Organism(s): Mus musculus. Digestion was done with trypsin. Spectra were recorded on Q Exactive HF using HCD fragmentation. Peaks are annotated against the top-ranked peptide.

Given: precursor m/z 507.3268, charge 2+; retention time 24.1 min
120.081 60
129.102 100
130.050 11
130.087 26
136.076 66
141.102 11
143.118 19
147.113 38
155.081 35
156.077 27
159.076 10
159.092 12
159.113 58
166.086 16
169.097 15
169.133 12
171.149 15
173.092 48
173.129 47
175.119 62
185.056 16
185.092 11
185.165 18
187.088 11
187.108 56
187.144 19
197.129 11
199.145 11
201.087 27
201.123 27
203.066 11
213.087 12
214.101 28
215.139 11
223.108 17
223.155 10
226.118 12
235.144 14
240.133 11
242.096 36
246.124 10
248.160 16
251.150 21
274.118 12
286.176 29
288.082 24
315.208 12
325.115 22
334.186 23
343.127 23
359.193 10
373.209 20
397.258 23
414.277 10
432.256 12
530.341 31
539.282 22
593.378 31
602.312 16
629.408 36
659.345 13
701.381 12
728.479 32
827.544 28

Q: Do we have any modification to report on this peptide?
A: No modification to report.

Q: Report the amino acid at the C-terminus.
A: Residue: arginine (R).

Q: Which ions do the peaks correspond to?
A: 175.119 y1 +R | 530.341 y5 | 629.408 y6 +V | 315.208 y6^2 | 728.479 y7 +V | 827.544 y8 +V | 414.277 y8^2 | 187.108 b2 +SV | 286.176 b3 +V | 169.097 b2-H2O | 159.113 a2

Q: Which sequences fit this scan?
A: {"SVVVVGLGKR": "almost certain"}

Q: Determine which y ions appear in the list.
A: y1, y5, y6, y7 and y8.

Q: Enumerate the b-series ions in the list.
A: b2 and b3.

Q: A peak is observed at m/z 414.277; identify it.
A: The peak at m/z 414.277 is the ion y8^2, which here means the last 8 residues (VVVGLGKR), charge 2+.